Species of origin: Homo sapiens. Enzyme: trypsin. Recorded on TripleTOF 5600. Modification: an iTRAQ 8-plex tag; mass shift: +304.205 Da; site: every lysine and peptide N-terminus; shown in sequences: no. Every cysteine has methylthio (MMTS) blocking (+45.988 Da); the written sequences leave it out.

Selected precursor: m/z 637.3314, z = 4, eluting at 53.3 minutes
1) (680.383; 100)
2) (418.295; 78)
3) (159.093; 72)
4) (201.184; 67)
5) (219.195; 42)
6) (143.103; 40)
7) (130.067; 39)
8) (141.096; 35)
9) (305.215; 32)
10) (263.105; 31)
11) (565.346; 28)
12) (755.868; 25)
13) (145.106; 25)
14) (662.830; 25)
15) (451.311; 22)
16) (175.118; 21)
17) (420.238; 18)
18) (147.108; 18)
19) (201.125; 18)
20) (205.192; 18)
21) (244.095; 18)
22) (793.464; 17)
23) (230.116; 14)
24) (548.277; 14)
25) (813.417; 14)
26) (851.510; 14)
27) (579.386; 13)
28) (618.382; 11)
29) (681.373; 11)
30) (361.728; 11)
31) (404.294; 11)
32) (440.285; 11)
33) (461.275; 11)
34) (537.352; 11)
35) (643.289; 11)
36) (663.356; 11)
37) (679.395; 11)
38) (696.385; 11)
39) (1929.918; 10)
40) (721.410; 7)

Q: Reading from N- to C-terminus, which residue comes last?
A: The residue is lysine (K).

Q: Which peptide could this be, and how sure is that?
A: IFDLQDWTQEDERDK
Certainty: confident, 99%

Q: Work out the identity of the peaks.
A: 451.311 [y1], 361.728 [y3²⁺], 548.277 [y6²⁺], 662.830 [y8²⁺], 755.868 [y9²⁺], 418.295 [b1], 680.383 [b3], 793.464 [b4], 159.093 [W immonium]

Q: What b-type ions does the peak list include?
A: b1, b3 and b4.

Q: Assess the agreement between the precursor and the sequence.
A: m/z calculated: 637.3300. Resulting error: +2.2 ppm.

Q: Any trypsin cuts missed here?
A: 1 missed, following R13.